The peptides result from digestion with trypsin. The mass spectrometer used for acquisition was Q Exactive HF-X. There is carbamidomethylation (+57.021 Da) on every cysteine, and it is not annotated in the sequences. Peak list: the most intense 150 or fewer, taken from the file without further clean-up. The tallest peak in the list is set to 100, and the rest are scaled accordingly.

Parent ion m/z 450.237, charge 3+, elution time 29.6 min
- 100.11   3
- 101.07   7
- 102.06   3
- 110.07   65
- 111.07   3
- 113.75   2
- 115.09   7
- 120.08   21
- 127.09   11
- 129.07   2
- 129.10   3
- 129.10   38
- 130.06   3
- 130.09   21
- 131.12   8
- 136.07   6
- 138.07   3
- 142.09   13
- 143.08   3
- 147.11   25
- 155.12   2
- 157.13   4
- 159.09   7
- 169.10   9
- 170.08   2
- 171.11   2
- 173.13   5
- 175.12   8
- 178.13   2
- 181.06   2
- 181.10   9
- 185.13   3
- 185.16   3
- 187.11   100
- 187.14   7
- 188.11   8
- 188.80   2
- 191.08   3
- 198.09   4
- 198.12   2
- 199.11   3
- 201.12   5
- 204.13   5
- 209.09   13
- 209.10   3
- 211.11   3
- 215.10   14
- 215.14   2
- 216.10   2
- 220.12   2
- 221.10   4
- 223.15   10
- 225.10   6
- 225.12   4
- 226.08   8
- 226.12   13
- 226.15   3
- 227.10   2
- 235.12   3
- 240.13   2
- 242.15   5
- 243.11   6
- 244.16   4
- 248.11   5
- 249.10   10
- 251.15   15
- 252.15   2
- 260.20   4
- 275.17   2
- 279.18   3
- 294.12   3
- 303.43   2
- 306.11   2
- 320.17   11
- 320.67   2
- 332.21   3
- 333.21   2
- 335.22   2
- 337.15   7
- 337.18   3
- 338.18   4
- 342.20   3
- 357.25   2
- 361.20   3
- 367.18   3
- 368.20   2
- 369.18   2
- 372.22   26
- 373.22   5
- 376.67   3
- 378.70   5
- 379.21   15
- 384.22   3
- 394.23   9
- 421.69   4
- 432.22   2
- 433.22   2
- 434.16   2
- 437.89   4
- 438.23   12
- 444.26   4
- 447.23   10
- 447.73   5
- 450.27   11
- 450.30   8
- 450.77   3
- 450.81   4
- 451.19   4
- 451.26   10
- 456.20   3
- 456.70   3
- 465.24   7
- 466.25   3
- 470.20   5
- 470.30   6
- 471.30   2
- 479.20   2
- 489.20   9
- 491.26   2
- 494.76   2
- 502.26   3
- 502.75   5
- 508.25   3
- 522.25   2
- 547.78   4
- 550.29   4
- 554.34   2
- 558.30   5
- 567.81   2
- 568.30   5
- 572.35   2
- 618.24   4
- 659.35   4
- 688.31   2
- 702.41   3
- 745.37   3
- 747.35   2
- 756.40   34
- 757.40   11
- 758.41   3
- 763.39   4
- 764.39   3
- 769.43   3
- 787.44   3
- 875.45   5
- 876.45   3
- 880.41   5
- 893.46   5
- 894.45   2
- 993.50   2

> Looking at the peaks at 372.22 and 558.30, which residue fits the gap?
That is a gap of 186.08, so it matches tryptophan (W) (residue mass 186.08).

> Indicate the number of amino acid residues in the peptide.
11 amino acid residues.

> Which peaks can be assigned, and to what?
187.11 [a2], 110.07 [Imm-H], 129.10 [y1-H2O], 756.40 [y6], 372.22 [y3], 147.11 [y1], 130.09 [y1-NH3], 379.21 [internal LQH], 215.10 [b2], 226.12 [internal PQ], 757.40 [y6 isotope], 447.23 [y7^2+], 181.10 [internal PT-H2O], 188.11 [a2 isotope], 159.09 [Imm-W], 101.07 [Imm-Q], 447.73 [y7^2+ isotope], 893.46 [y7], 373.22 [y3 isotope], 558.30 [y4], 378.70 [y6^2+], 242.15 [internal LQ], 875.45 [y7-H2O], 502.75 [y8-NH3^2+], 659.35 [y5], 235.12 [internal HP], 502.26 [y8-H2O^2+], 111.07 [Imm-H isotope], 758.41 [y6 2nd isotope], 199.11 [internal PT], 876.45 [y7-H2O isotope], 198.12 [internal PQ-CO], 567.81 [y9^2+], 275.17 [y2], 894.45 [y7 isotope], 522.25 [internal HPTW], 171.11 [internal PT-CO]

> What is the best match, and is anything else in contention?
DVLQHPTWPQK 0.99

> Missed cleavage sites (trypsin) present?
No missed sites.